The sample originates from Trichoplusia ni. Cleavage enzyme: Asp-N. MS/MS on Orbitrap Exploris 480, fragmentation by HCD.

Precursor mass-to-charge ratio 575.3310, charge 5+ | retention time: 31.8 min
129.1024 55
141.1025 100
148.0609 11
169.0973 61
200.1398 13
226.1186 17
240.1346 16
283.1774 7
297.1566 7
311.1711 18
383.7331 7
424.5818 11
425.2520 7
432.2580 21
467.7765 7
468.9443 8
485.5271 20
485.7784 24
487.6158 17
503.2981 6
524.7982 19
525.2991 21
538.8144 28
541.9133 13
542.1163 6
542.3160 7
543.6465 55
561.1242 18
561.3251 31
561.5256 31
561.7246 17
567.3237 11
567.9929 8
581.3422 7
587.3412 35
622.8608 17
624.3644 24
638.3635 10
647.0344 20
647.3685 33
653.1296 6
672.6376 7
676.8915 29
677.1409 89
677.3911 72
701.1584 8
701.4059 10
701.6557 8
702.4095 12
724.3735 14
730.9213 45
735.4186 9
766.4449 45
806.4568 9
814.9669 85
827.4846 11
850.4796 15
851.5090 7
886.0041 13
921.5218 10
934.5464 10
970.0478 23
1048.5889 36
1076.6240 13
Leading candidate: APPQAKAAAKPAAAPAGGVAKPKVGKSRNY [fairly high]
Precursor mass error: -0.3 ppm; Backbone bonds with an ion: 15 of 29; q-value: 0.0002; Neutral mass: 2871.619 Da; Residues the ladder does not order: P3-A8, G18-V19, A20-K21, P22-V24, G25-Y30
Peak labels: [(724.3735, "y6+"), (1048.5889, "y9+ +PKV"), (524.7982, "y9++"), (624.3644, "y11++ +AK"), (702.4095, "y13++ +GV"), (730.9213, "y14++ +G"), (487.6158, "y14+++"), (766.4449, "y15++ +A"), (814.9669, "y16++ +P"), (543.6465, "y16+++"), (850.4796, "y17++ +A"), (567.3237, "y17+++"), (886.0041, "y18++ +A"), (921.5218, "y19++ +A"), (970.0478, "y20++ +P"), (647.0344, "y20+++"), (561.1242, "y29^5"), (169.0973, "b2+ +AP"), (735.4186, "b8+"), (806.4568, "b9+ +A"), (934.5464, "b10+ +K"), (467.7765, "b10++"), (587.3412, "b13++ +PAA"), (622.8608, "b14++ +A"), (141.1025, "a2+"), (200.1398, "int AK"), (226.1186, "int PQ"), (240.1346, "int PAA"), (297.1566, "int PQA"), (311.1711, "int PAAA"), (425.2520, "int PQAK"), (525.2991, "y9++ 13C"), (561.3251, "y29^5 13C"), (561.5256, "y29^5 13C2"), (561.7246, "y29^5 13C3"), (647.3685, "y20+++ 13C")]